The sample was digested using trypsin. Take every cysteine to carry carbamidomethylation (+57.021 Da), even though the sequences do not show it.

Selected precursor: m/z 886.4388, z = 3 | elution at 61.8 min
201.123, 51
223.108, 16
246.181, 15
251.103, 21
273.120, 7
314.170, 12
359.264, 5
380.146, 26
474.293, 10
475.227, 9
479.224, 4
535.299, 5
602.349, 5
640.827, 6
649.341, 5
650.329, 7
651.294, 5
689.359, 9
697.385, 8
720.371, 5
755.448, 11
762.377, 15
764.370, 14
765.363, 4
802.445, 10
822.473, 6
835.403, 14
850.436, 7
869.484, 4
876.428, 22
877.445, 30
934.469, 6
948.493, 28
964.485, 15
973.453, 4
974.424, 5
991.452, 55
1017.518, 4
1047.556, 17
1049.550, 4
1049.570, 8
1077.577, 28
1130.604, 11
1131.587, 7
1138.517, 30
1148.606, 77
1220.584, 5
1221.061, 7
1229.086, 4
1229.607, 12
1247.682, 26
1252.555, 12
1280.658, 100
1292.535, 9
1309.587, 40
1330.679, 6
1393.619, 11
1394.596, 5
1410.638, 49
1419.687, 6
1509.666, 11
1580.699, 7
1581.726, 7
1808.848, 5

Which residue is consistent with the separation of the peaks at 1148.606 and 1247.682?
That is a gap of 99.076, so it matches valine (V) (residue mass 99.068).

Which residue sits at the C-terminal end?
Residue: lysine (K).

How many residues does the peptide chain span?
The peptide is 24 residues long.

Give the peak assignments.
[(246.18, "y2 +VK"), (359.26, "y3 +I"), (474.29, "y4 +D"), (602.35, "y5 +Q"), (762.38, "y6 +C"), (876.43, "y7 +N"), (991.45, "y8 +D"), (1138.52, "y9 +F"), (1252.56, "y10 +N"), (1309.59, "y11 +G"), (1410.64, "y12 +T"), (1229.09, "y22^2+"), (201.12, "b2 +TV"), (850.44, "b8"), (964.49, "b9 +N"), (1077.58, "b10 +L"), (1148.61, "b11 +A"), (1247.68, "b12 +V"), (973.45, "y8-H2O"), (974.42, "y8-NH3"), (1292.54, "y11-NH3"), (1393.62, "y12-NH3"), (1220.58, "y22-NH3^2+"), (1130.60, "b11-H2O"), (1131.59, "b11-NH3"), (1049.57, "a10"), (273.12, "internal TGN")]

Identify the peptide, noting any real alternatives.
TVLDANVHNLAVTGNFDNCQDIVK (near certain, 99%)

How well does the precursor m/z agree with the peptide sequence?
The expected m/z is 886.4378, making the error +1.1 ppm.

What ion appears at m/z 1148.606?
That peak, m/z 1148.606, is b11: the first 11 residues (TVLDANVHNLA), charge 1+.